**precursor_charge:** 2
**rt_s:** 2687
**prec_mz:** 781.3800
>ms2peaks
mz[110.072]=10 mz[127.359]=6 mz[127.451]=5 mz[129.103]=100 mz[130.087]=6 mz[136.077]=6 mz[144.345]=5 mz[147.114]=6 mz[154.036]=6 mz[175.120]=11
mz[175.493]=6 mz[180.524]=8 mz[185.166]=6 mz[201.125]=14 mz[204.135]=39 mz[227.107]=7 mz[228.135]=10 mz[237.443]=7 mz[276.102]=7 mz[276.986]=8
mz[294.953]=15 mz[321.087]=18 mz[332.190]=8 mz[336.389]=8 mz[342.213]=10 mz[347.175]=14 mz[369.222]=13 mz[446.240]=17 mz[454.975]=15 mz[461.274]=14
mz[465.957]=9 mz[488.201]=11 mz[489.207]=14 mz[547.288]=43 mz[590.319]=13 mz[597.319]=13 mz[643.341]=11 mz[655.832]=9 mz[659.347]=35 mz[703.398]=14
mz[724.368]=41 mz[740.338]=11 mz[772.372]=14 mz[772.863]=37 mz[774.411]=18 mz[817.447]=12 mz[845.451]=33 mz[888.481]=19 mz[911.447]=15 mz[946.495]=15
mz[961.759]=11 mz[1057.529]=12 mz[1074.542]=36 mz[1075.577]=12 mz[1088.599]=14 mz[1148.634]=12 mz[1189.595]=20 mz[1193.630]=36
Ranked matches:
1. DEKDQTANLTNQGK: secure
PTMs: none
Chemical formula: C62H104N20O27
Monoisotopic mass: 1560.7380 Da
Precursor mass error: +4.8 ppm
Share of listed intensity explained: 49%
Precursor neutral mass: 1560.745 Da
Order not fixed by the main ion series: D1-E2, N8-L9
Peak labels: y1-H2O+ = 129.103, y1-NH3+ = 130.087, y1+ = 147.114, y2+ = 204.135, y3+ = 332.190, y4+ = 446.240, b4+ = 488.201, y5+ = 547.288, y6-NH3+ = 643.341, y12++ = 659.347, p-H2O++ = 772.372, p-NH3++ = 772.863, y7+ = 774.411, y8+ = 845.451, y9+ = 946.495, y10-NH3+ = 1057.529, y10+ = 1074.542, y11+ = 1189.595

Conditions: Species sampled: Homo sapiens. Fragment ions were generated by HCD.